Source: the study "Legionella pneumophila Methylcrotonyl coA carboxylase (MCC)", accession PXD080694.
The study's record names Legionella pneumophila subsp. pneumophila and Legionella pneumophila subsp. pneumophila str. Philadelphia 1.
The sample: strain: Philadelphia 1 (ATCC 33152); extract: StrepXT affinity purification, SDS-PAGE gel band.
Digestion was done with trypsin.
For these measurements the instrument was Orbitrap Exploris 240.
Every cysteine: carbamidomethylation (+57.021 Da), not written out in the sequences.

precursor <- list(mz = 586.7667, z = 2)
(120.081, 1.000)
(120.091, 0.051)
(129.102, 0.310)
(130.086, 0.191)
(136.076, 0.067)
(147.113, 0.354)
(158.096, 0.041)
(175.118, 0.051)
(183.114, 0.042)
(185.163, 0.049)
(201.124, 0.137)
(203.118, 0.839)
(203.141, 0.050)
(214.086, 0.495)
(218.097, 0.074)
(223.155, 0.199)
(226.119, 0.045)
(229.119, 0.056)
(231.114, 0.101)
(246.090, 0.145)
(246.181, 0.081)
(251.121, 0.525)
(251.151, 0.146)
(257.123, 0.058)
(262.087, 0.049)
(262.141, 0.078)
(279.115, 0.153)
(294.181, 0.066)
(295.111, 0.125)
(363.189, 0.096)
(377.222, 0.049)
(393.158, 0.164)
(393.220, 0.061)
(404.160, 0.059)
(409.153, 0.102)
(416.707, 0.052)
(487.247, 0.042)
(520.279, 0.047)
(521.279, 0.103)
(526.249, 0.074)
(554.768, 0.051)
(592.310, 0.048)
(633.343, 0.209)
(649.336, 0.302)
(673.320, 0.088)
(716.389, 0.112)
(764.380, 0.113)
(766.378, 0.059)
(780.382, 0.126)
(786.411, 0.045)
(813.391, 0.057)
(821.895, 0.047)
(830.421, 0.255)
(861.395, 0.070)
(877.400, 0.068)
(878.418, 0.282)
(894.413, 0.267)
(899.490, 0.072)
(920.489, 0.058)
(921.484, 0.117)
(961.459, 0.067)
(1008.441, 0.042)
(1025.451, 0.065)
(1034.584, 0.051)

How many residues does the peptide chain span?
Peptide length = 10 residues.

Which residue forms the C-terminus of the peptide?
It is lysine (K).

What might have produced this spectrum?
  FMNMGAQM[Oxidation]VK (prob. 95%)

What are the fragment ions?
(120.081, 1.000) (F immonium)
(120.091, 0.051) (?)
(129.102, 0.310) (y1-H2O)
(130.086, 0.191) (y1-NH3)
(136.076, 0.067) (?)
(147.113, 0.354) (y1)
(158.096, 0.041) (?)
(175.118, 0.051) (?)
(183.114, 0.042) (?)
(185.163, 0.049) (?)
(201.124, 0.137) (?)
(203.118, 0.839) (?)
(203.141, 0.050) (?)
(214.086, 0.495) (?)
(218.097, 0.074) (?)
(223.155, 0.199) (?)
(226.119, 0.045) (?)
(229.119, 0.056) (?)
(231.114, 0.101) (?)
(246.090, 0.145) (?)
(246.181, 0.081) (y2)
(251.121, 0.525) (a2)
(251.151, 0.146) (?)
(257.123, 0.058) (int(GAQ))
(262.087, 0.049) (?)
(262.141, 0.078) (?)
(279.115, 0.153) (b2)
(294.181, 0.066) (?)
(295.111, 0.125) (?)
(363.189, 0.096) (?)
(377.222, 0.049) (?)
(393.158, 0.164) (b3)
(393.220, 0.061) (y3)
(404.160, 0.059) (int(GAQM[Oxidation]))
(409.153, 0.102) (?)
(416.707, 0.052) (?)
(487.247, 0.042) (?)
(520.279, 0.047) (?)
(521.279, 0.103) (y4)
(526.249, 0.074) (?)
(554.768, 0.051) (prec-CH4SO++)
(592.310, 0.048) (y5)
(633.343, 0.209) (?)
(649.336, 0.302) (y6)
(673.320, 0.088) (?)
(716.389, 0.112) (?)
(764.380, 0.113) (?)
(766.378, 0.059) (?)
(780.382, 0.126) (y7)
(786.411, 0.045) (?)
(813.391, 0.057) (?)
(821.895, 0.047) (?)
(830.421, 0.255) (y8-CH4SO)
(861.395, 0.070) (?)
(877.400, 0.068) (y8-NH3)
(878.418, 0.282) (?)
(894.413, 0.267) (y8)
(899.490, 0.072) (?)
(920.489, 0.058) (?)
(921.484, 0.117) (?)
(961.459, 0.067) (y9-CH4SO)
(1008.441, 0.042) (y9-NH3)
(1025.451, 0.065) (y9)
(1034.584, 0.051) (?)
Likely co-fragmented peptide: VENKDHHLIFYTDK, charge 3, m/z 586.97; its peaks: 229.12: b2; 262.14: y2; 363.19: y3; 526.25: y4; 673.32: y5; 899.49: y7